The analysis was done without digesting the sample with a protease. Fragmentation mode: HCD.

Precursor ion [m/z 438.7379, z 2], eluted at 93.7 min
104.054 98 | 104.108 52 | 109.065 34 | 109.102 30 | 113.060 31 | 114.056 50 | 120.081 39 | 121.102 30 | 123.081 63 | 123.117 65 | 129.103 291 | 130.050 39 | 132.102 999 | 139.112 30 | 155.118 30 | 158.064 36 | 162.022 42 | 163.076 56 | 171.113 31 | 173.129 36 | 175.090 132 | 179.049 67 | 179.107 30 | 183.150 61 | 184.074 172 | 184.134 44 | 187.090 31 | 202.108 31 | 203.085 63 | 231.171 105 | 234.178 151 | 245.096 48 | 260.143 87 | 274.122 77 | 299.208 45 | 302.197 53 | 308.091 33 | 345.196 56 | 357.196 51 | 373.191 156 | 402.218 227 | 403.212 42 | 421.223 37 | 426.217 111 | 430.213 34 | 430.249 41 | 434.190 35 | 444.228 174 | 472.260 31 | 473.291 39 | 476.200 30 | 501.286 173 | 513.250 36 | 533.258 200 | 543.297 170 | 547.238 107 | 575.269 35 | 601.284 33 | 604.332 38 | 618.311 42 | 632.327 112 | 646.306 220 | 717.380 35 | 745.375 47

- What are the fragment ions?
  132.102 y1, 231.171 y2, 114.056 b1, 245.096 b2, 373.191 b3, 444.228 b4, 543.297 b5, 646.306 b6, 745.375 b7, 426.217 b4-H2O, 345.196 a3, 618.311 a6, 717.380 a7, 274.122 int(AVC), 299.208 int(KAV), 402.218 int(KAVC), 430.249 int(MKAV), 104.054 imm M

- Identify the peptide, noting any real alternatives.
  (+42.01)-AMKAVCVL
Certainty: high, 99%

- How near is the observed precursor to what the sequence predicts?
  The computed m/z is 438.7377; the error is therefore +0.4 ppm.

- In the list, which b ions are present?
  b1, b2, b3, b4, b5, b6 and b7.

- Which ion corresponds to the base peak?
  At m/z 132.102 the ion is y1, which denotes the last residue (L), charge 1+.